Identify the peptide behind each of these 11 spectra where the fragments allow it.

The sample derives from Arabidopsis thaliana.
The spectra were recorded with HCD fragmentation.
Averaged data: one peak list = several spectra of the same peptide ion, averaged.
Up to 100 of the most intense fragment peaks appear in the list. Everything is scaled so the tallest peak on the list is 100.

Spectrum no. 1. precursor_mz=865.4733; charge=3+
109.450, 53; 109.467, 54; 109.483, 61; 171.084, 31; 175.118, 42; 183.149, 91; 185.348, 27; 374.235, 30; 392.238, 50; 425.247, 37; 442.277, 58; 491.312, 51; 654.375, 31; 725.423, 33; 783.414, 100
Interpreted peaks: y1 = 175.12 | y4-17 = 425.25 | y4 = 442.28 | b2 = 491.31 | b3 = 654.38 | y7-64 = 725.42 | b4 = 783.41
Peptide matches:
1. [iTRAQ8plex]-SVYEPLQ[Deamidated]TGLIAIDSM[Oxidation]IPIGR - 90%
Chemical formula: C109[13C]7H192N27[15N]O36S
Calculated monoisotopic mass: 2593.3980 Da

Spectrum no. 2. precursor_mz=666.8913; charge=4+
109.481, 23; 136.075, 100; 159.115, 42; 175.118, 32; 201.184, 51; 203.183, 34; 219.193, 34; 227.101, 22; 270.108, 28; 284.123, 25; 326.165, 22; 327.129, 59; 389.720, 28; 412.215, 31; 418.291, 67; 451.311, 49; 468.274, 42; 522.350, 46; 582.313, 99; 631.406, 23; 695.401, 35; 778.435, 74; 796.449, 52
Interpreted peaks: Imm-Y = 136.08 | int PE = 227.10 | int PGD = 270.11 | int GPE = 284.12 | int PEV = 326.17 | int PGDG = 327.13 | y1 = 451.31 | b1 = 468.27 | y2 = 522.35 | b2 = 582.31 | b3 = 695.40 | b4-18 = 778.44 | b4 = 796.45
Peptide matches:
1. [iTRAQ8plex]-YNITLLPGDGIGPEVISVAK[iTRAQ8plex] - 90%
Chemical formula: C108[13C]14H202N28[15N]2O35
Calculated monoisotopic mass: 2663.5359 Da

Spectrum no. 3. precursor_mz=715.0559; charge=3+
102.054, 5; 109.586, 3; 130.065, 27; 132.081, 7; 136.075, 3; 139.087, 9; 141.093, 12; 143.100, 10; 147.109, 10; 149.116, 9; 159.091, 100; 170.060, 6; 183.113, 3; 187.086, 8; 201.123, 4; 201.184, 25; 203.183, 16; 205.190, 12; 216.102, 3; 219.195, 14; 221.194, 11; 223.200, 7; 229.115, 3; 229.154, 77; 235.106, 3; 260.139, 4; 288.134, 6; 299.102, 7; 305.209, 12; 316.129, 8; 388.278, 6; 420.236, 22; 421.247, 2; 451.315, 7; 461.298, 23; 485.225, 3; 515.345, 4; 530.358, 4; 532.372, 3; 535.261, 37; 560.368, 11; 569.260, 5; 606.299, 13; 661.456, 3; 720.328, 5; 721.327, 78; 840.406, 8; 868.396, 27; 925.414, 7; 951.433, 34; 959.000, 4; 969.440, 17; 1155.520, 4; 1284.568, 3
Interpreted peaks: Imm-E = 102.05 | Imm-W = 159.09 | int EV-28 = 201.12 | int EV = 229.12 | y2 = 229.15 | int TW-28 = 260.14 | int TW = 288.13 | intact tag = 305.21 | int WE = 316.13 | b1 = 420.24 | int K[iTRAQ8plex]P = 530.36 | int VK[iTRAQ8plex] = 532.37 | b2 = 535.26 | b3 = 606.30 | y3 = 661.46 | b4 = 721.33 | a5 = 840.41 | b5 = 868.40 | b6-18 = 951.43 | b6 = 969.44 | b7 = 1155.52 | b8 = 1284.57
Peptide matches:
1. [iTRAQ8plex]-DDADFTWEVVK[iTRAQ8plex]PL - 99%
Chemical formula: C85[13C]14H151N21[15N]2O29
Calculated monoisotopic mass: 2142.1458 Da

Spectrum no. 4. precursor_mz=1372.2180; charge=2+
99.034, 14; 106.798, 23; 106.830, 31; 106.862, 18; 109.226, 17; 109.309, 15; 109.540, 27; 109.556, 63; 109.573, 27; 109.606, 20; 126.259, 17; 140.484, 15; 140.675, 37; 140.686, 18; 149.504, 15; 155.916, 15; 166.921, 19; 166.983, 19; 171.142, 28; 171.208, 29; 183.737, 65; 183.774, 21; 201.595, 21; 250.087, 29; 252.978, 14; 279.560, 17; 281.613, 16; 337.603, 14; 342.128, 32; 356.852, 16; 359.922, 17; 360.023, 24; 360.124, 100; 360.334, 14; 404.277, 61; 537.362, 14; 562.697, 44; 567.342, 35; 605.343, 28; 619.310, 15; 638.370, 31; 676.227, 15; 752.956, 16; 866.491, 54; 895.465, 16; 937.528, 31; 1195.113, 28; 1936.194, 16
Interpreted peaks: b1 = 404.28 | b2 = 567.34 | b3 = 638.37 | b5 = 866.49 | b6 = 937.53
Peptide matches:
1. [iTRAQ8plex]-VYALDAVFDNPEDVPEDVK[iTRAQ8plex] - 90%
Chemical formula: C110[13C]14H191N27[15N]2O40
Calculated monoisotopic mass: 2742.4214 Da

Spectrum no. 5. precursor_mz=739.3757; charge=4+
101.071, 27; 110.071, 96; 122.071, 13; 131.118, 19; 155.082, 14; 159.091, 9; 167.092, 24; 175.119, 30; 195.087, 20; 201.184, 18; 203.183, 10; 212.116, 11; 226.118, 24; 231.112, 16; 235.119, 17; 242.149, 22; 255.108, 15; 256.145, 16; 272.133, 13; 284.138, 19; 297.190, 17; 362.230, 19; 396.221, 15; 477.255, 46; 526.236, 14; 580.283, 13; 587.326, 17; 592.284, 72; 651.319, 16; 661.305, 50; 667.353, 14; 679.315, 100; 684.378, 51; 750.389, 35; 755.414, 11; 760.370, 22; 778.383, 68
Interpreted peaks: Imm-Q = 101.07 | Imm-H = 110.07 | int PG = 155.08 | Imm-W = 159.09 | int GH-28 = 167.09 | y1 = 175.12 | int GH = 195.09 | int APG = 226.12 | int HP = 235.12 | int LQ = 242.15 | int PW-28 = 256.15 | y2-17 = 272.13 | int PW = 284.14 | b1 = 362.23 | int PGAVA = 396.22 | b2 = 477.26 | int PWGNA = 526.24 | y6 = 587.33 | b3 = 592.28 | a4 = 651.32 | b4-18 = 661.31 | y7-17 = 667.35 | b4 = 679.32 | y7 = 684.38 | y15-17(2+) = 750.39 | y8 = 755.41 | b5-18 = 760.37 | b5 = 778.38
Peptide matches:
1. [iTRAQ8plex]-GDDSVLQFGGGTLGHPWGNAPGAVANR - 90%
Chemical formula: C122[13C]7H196N39[15N]O40
Calculated monoisotopic mass: 2953.4738 Da

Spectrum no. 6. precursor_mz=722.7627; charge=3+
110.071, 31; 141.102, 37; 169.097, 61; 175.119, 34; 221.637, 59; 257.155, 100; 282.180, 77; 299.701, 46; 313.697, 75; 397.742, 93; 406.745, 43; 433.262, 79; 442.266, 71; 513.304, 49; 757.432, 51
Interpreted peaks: Imm-H = 110.07 | int PA-28 = 141.10 | int PA = 169.10 | y1 = 175.12 | b1(2+) = 221.64 | b2(2+) = 257.16 | int PAL = 282.18 | b3(2+) = 313.70 | b5-18(2+) = 397.74 | b5(2+) = 406.75 | b6-18(2+) = 433.26 | b1 = 442.27 | b2 = 513.30 | y7 = 757.43
Peptide matches:
1. [iTRAQ8plex]-HAIVSAIAATAVPALVMAR - 90%
Chemical formula: C90[13C]7H168N27[15N]O25S
Calculated monoisotopic mass: 2165.2661 Da

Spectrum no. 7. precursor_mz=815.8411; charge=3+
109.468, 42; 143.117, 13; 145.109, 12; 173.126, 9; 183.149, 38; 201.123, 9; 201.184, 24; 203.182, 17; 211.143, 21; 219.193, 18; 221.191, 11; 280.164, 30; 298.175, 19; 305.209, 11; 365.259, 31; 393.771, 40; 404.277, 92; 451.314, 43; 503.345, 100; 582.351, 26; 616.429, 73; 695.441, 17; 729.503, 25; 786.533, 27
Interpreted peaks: int LS-28 = 173.13 | int PL-28 = 183.15 | int LS = 201.12 | int PL = 211.14 | int PLS-18 = 280.16 | int PLS = 298.18 | intact tag = 305.21 | b1 = 404.28 | y1 = 451.31 | b2 = 503.35 | y2 = 582.35 | b3 = 616.43 | y3 = 695.44 | b4 = 729.50 | b5 = 786.53
Peptide matches:
1. [iTRAQ8plex]-VVILGAAGGIGQPLSLLMK[iTRAQ8plex] - 90%
Chemical formula: C98[13C]14H197N27[15N]2O28S
Calculated monoisotopic mass: 2444.5014 Da

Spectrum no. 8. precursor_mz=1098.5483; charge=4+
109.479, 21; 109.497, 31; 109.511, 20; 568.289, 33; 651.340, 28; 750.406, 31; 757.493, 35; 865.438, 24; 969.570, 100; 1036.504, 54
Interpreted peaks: b3 = 651.34 | b4 = 750.41 | y7 = 757.49 | b5 = 865.44 | y9 = 969.57 | b7 = 1036.50
Peptide matches:
1. [iTRAQ8plex]-SC[Carbamidomethyl]VVDGNVASVMC[Carbamidomethyl]SYNQVNGK[iTRAQ8plex]PTC[Carbamidomethyl]ADPDLLSGVIR - 60%
2. other - 40%

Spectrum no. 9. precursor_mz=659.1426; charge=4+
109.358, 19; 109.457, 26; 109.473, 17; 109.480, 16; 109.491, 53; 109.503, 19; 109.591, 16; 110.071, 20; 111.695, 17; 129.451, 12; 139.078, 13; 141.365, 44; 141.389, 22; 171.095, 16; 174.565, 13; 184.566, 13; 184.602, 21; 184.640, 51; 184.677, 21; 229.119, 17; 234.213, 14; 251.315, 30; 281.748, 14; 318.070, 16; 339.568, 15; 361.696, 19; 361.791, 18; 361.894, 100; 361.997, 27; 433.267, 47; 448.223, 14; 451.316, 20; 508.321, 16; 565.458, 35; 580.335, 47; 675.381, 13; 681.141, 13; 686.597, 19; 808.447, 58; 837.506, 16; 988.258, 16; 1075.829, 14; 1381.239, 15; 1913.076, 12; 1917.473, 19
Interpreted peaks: Imm-H = 110.07 | b1 = 433.27 | y1 = 451.32 | b2 = 580.34 | b4 = 808.45
Peptide matches:
1. [iTRAQ8plex]-QFVEILGSLGVIHVETVGK[iTRAQ8plex] - 90%
Chemical formula: C107[13C]14H201N29[15N]2O33
Calculated monoisotopic mass: 2632.5413 Da

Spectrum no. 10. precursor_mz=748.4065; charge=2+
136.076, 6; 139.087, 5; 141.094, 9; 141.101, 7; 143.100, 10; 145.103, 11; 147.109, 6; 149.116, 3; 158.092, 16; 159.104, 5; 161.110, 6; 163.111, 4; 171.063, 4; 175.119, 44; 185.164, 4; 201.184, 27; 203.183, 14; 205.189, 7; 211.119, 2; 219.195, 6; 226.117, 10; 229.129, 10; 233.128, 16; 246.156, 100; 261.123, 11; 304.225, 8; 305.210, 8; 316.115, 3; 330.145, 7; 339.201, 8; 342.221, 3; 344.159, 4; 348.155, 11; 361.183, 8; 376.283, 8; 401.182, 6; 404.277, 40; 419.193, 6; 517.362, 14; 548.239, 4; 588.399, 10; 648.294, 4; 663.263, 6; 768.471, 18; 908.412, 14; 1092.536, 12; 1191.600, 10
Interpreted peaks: Imm-Y = 136.08 | y1-17 = 158.09 | y1 = 175.12 | y2-17 = 229.13 | int PY-28 = 233.13 | y2 = 246.16 | int PY = 261.12 | intact tag = 305.21 | int AED = 316.12 | int PYS-18 = 330.15 | y3-17 = 344.16 | int PYS = 348.16 | y3 = 361.18 | a1 = 376.28 | b1 = 404.28 | int APYS = 419.19 | b2 = 517.36 | int PYSAE = 548.24 | b3 = 588.40 | y6 = 648.29 | int PYSAED = 663.26 | y8 = 908.41 | y10 = 1092.54
Peptide matches:
1. [iTRAQ8plex]-VLAPYSAEDAR - 99%
Chemical formula: C59[13C]7H106N17[15N]O21
Calculated monoisotopic mass: 1494.7985 Da

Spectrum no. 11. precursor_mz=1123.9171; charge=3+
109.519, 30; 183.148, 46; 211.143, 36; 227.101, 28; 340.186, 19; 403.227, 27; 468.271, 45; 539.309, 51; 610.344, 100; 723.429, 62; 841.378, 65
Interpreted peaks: int PI-28 = 183.15 | int PI = 211.14 | int EP = 227.10 | int PEI = 340.19 | y3 = 403.23 | b1 = 468.27 | b2 = 539.31 | b3 = 610.34 | b4 = 723.43 | y7 = 841.38
Peptide matches:
1. [iTRAQ8plex]-YAAISQ[Deamidated]DSGLVPIVEPEILLDGEHDIDR - 60%
2. other - 40%